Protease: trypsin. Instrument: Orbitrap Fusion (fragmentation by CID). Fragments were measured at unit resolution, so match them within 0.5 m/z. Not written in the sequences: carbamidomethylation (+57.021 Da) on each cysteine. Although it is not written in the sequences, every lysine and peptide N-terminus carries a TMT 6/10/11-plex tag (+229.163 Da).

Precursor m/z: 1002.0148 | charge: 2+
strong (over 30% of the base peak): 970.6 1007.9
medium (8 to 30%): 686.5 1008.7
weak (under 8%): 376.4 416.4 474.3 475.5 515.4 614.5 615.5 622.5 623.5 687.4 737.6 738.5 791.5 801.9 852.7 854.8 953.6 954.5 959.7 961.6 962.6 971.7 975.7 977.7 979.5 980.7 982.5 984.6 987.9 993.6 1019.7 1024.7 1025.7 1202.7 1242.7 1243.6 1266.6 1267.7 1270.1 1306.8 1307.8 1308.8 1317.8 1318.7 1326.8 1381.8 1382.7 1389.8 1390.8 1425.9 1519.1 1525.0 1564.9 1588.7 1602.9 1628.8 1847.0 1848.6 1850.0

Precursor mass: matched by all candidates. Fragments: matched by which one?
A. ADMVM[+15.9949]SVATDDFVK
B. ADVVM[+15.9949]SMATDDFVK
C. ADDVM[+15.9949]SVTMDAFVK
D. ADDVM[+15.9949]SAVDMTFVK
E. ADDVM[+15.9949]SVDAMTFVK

Best fit: B

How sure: 85%
Not ruled out: ADVVMSM[+15.9949]ATDDFVK [10%]
Explained peaks, taking the likeliest candidate: 376.4 (y1) | 622.5 (y3) | 737.6 (y4) | 416.4 (b2) | 515.4 (b3) | 1381.8 (b11) | 686.5 (y10-H2O²⁺) | 961.6 (b7-H2O) | 623.5 (y3+i) | 962.6 (b7-H2O+i)